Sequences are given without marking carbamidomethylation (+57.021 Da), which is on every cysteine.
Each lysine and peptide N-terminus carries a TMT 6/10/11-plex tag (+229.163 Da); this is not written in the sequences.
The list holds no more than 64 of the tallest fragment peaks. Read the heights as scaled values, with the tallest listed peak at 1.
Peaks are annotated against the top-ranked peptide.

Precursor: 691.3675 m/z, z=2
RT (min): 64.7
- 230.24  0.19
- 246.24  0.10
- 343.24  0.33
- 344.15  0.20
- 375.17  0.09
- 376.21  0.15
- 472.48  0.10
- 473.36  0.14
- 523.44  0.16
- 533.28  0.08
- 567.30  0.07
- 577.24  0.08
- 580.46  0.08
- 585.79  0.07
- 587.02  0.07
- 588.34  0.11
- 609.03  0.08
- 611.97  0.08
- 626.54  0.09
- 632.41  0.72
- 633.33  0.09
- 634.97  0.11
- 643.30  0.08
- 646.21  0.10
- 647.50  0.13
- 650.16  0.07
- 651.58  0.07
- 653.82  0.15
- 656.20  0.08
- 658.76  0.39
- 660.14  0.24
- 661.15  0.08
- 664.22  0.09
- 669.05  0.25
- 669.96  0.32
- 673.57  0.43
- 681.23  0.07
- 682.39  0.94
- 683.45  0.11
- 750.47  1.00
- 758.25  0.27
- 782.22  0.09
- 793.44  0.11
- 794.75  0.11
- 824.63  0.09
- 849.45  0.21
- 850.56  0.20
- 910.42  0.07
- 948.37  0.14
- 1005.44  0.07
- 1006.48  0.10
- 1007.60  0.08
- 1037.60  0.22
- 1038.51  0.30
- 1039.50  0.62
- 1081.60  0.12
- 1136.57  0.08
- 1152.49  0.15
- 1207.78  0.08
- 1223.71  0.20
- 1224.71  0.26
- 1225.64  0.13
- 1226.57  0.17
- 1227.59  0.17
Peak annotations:
533.28,y5
632.41,y6 +V
910.42,y8 +YD
1081.60,y10 +GN
472.48,b3 +AGN
750.47,b5 +YD
849.45,b6 +V
948.37,b7 +V
1207.78,b10 +TGT
1006.48,y9-H2O
682.39,precursor-H2O++
633.33,y6 iso1
Possible sequences:
  AGNYDVVTGTR 99%
Mods: only the fixed ones; Formula: C56[13C]4H97N16[15N]O20; Mass error: +0.3 ppm; Bond coverage: 6 of 10; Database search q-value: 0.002; Source protein: Dolichol-phosphate mannosyltransferase subunit 1 (PAPYR_4204, A0ABQ8UKS7); Residues: 114-124; Neutral mass: 1380.720 Da; Stretches of unproven order: G2-N3, Y4-D5, T8-T10

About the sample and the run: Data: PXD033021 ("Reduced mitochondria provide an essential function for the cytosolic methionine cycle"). Sample origin: Paratrimastix pyriformis. Sample details: material: cells; tmt channels: differential centrifugation subcellular fractions (LOPIT). Digestion protease: trypsin. Instrument and fragmentation method: Orbitrap Fusion, CID. The fragment scans are low resolution (about ±0.5 m/z).